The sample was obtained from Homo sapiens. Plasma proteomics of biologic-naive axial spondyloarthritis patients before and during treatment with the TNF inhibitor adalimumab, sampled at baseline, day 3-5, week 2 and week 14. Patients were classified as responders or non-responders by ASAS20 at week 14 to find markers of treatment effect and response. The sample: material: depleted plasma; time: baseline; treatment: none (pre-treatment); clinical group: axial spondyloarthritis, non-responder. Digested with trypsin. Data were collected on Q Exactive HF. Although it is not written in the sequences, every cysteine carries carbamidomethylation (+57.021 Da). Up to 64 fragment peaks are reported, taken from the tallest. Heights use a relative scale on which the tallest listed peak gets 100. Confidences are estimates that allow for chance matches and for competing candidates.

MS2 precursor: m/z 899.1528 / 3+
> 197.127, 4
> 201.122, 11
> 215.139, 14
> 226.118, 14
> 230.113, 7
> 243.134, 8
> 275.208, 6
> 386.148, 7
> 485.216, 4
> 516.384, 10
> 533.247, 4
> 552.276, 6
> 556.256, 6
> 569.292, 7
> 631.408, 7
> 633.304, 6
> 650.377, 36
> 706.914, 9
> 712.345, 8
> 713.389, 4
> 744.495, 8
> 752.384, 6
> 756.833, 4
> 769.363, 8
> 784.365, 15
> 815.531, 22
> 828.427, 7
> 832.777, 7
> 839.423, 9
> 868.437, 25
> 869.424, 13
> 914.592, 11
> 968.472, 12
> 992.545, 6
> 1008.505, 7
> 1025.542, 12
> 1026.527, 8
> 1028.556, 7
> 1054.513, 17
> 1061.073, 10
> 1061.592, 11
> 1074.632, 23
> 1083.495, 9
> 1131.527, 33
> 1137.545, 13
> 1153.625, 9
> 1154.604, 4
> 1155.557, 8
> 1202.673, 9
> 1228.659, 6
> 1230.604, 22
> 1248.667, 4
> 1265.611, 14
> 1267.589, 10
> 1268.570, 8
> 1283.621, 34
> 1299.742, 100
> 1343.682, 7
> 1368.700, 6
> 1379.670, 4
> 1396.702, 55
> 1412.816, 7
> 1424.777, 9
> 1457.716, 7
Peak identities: 275.208 = y2, 516.384 = y4, 631.408 = y5, 744.495 = y6, 815.531 = y7, 914.592 = y8, 1074.632 = y9, 1202.673 = y10, 1299.742 = y11, 650.377 = y11(2+), 1412.816 = y12, 706.914 = y12(2+), 992.545 = y17(2+), 1061.073 = y18(2+), 201.122 = b2, 712.345 = b6, 769.363 = b7, 868.437 = b8, 1054.513 = b9, 1155.557 = b10, 1283.621 = b11, 1396.702 = b12, 1154.604 = b20(2+), 1137.545 = b10-H2O, 1265.611 = b11-H2O, 633.304 = b11-H2O(2+), 1379.670 = b12-NH3, 1368.700 = a12, 197.127 = internal IT-H2O, 215.139 = internal IT, 226.118 = internal PQ, 230.113 = internal TQ, 386.148 = internal PQC, 485.216 = internal PQCV, 556.256 = internal PQCVA
Suggested sequence: SITCIHGVWTQLPQCVAIDKLKK 99%
Calculated monoisotopic mass: 2694.4349 Da; Precursor mass error: +0.6 ppm; Matched intensity: 67%; Bonds covered: 18 of 22; Source protein: Complement factor H (CFH, P08603); Measured neutral mass: 2694.437 Da; Residues whose order the peaks leave open: S1-I2, T3-I5
Probable co-eluting peptide: VNQNLVYESGSLNFSK (2+), giving 839.423 = y8, 1131.527 = y10, 1343.682 = y12, 1457.716 = y13